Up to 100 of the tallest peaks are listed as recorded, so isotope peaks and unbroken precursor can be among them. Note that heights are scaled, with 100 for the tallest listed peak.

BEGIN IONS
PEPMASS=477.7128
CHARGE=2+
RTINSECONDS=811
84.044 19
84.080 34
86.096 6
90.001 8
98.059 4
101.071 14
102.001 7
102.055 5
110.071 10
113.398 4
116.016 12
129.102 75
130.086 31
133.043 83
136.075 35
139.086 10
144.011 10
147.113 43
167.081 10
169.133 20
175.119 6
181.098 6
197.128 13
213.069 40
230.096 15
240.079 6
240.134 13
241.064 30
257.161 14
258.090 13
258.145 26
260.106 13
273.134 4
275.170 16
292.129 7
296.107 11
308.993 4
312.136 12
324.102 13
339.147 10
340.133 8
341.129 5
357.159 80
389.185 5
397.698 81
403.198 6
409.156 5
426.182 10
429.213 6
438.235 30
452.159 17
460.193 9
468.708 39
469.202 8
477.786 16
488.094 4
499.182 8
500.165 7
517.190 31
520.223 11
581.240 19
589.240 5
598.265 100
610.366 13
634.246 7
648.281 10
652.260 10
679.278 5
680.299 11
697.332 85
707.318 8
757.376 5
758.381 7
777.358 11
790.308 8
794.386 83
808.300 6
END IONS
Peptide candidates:
  C[Carbamidomethyl]PVC[Carbamidomethyl]YQK | 99%
Modifications: carbamidomethylation on C1 and carbamidomethylation on C4
Elemental formula: C40H63N11O12S2
Error: +1.2 ppm
Taxon: Toxoplasma gondii
Precursor neutral mass: 953.411 Da
Order taken from the database: none
Peak annotations: 84.044 -> imm. Q-17; 84.080 -> imm. K-17; 101.071 -> imm. Q; 129.102 -> y1-18; 130.086 -> y1-17; 133.043 -> a1; 136.075 -> imm. Y; 147.113 -> y1; 169.133 -> internal-PV-28; 197.128 -> internal-PV; 230.096 -> a2; 240.079 -> b2-18; 257.161 -> y2-18; 258.090 -> b2; 258.145 -> y2-17; 260.106 -> internal-VC[Carbamidomethyl]; 275.170 -> y2; 292.129 -> internal-YQ; 296.107 -> internal-C[Carbamidomethyl]Y-28; 324.102 -> internal-C[Carbamidomethyl]Y; 339.147 -> b3-18; 357.159 -> b3; 389.185 -> y6-17^2+; 397.698 -> y6^2+; 438.235 -> y3; 452.159 -> internal-C[Carbamidomethyl]YQ; 468.708 -> precursor-18^2+; 469.202 -> precursor-17^2+; 499.182 -> b4-18; 517.190 -> b4; 520.223 -> internal-PVC[Carbamidomethyl]Y; 581.240 -> y4-17; 598.265 -> y4; 648.281 -> internal-PVC[Carbamidomethyl]YQ; 697.332 -> y5; 777.358 -> y6-17; 790.308 -> b6-18; 794.386 -> y6

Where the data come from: Sample origin: Toxoplasma gondii ME49. The proteins were cleaved with trypsin. The instrument in this experiment was Orbitrap Eclipse.